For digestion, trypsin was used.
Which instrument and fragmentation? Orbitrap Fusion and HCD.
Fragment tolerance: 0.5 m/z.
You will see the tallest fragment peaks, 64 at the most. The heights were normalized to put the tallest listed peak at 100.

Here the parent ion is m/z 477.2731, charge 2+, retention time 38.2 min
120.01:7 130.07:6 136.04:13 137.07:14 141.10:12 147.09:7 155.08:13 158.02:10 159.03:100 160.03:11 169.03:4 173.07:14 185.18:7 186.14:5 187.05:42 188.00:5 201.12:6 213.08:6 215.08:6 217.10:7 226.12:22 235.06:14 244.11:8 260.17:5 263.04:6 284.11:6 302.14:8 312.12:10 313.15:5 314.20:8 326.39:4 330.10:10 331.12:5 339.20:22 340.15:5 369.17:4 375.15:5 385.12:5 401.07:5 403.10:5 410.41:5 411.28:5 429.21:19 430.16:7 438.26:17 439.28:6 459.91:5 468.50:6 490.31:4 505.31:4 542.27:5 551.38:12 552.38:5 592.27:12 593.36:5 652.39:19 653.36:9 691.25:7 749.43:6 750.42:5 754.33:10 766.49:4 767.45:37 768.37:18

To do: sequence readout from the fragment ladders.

Given a precursor m/z of 477.2731 and a charge of 2+, the neutral mass equals 952.532 Da.

Take water plus a proton (19.018) as the start and read the y series from the C-terminus:
y 155.08: +136.06 = residues left unassigned
y 226.12: +71.04 = A
y 339.20: +113.08 = L/I
y 438.26: +99.06 = V
y 551.38: +113.12 = L/I
y 652.39: +101.01 = T
y 767.45: +115.06 = D
Remaining mass between the last y ion and MH+: 186.09 = a gap that could be W, or A + D, or E + G, or S + V

Starting from a proton (1.007), the b series reads from the N-terminus:
b 187.05: +186.04 = a gap that could be W, or A + D, or E + G, or S + V
b 302.14: +115.09 = D
b 403.10: +100.96 = T

Reading, N- to C-terminus: (186.04 Da)DTLVLA(136.06 Da) (unresolved stretches are given as masses). L is written for L/I.

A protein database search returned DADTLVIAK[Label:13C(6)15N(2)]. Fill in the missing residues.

DA weighs 186.064, for the gap of 186.04.
K[Label:13C(6)15N(2)] weighs 136.109, for the gap of 136.06.
Whole peptide: calculated 952.532 Da, measured 952.532.

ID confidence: 0.99
Explained peaks: 155.08 [y1]; 226.12 [y2]; 339.20 [y3]; 438.26 [y4]; 551.38 [y5]; 652.39 [y6]; 767.45 [y7]; 187.05 [b2]; 302.14 [b3]; 403.10 [b4]; 137.07 [y1-18]; 749.43 [y7-18]; 169.03 [b2-18]; 284.11 [b3-18]; 385.12 [b4-18]; 159.03 [a2]; 439.28 [y4 iso1]; 552.38 [y5 iso1]; 653.36 [y6 iso1]; 768.37 [y7 iso1]